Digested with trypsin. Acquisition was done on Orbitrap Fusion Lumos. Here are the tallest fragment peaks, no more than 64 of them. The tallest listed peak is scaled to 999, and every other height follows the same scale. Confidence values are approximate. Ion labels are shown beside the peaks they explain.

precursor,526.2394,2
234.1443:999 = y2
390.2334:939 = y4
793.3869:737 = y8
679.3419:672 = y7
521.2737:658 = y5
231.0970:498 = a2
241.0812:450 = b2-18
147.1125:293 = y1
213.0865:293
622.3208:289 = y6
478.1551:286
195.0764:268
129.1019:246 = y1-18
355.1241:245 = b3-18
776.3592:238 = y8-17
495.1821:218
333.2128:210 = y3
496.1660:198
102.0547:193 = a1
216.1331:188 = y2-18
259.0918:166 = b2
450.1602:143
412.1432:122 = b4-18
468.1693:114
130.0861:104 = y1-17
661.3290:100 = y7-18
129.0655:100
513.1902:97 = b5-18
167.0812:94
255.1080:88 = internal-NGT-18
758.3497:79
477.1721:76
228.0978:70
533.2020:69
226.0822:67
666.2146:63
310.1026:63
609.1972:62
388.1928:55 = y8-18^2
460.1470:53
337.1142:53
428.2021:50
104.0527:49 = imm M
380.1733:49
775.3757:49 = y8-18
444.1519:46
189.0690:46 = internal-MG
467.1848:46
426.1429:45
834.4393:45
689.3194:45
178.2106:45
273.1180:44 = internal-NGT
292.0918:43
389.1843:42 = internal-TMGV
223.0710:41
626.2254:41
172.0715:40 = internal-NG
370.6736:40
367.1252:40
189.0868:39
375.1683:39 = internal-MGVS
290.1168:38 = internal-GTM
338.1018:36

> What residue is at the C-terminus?
Lysine, K.

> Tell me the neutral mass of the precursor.
With 1.00728 as the proton mass, (m/z − 1.00728) × 2 = 1050.464 Da.

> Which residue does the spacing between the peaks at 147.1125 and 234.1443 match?
The gap comes to 87.0318. The residue that fits is serine (S), residue mass 87.0320.

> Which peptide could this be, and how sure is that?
{"EENGTMGVSK": 0.99}

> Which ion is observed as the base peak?
m/z 234.1443 is due to y2, that is, the last 2 residues (SK), charge 1+.

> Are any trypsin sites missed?
Count: 0.

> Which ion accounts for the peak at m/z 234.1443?
The ion observed at m/z 234.1443 is y2. It represents the last 2 residues (SK), charge 1+.

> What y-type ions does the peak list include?
y1, y2, y3, y4, y5, y6, y7 and y8.